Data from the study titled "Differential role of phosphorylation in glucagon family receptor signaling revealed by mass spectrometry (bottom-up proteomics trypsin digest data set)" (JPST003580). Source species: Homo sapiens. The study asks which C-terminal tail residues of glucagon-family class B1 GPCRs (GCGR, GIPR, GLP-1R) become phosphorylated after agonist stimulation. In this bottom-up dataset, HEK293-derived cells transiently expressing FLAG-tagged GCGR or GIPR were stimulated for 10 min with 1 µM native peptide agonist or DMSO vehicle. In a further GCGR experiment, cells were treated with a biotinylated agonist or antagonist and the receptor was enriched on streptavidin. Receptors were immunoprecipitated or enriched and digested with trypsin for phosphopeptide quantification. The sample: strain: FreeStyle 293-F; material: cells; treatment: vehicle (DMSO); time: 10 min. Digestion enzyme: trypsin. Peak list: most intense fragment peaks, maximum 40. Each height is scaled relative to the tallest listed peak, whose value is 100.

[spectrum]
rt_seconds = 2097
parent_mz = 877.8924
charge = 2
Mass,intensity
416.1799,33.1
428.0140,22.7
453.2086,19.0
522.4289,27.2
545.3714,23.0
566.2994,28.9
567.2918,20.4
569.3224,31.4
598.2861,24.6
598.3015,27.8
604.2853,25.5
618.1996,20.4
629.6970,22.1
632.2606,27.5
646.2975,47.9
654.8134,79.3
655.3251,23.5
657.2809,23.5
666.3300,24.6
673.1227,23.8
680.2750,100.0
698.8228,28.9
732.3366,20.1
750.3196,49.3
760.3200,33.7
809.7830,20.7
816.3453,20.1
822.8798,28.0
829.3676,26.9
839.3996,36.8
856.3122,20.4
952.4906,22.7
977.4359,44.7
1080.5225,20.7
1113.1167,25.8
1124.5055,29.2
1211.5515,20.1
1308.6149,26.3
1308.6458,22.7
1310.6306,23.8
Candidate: TGQEQSFPSLGSC[+57.0215]NSR - 90%
Molecular formula: C70H111N23O28S
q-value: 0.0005
Source protein: tRNA (32-2'-O)-methyltransferase regulator THADA (THADA, Q6YHU6)
Location: 576-591
Protein's organism: Homo sapiens
Precursor neutral mass: 1753.770 Da
Fragment assignments: 416.1799 [b4] | 680.2750 [y6] | 760.3200 [b7-H2O] | 977.4359 [y9] | 1124.5055 [y10] | 1211.5515 [y11]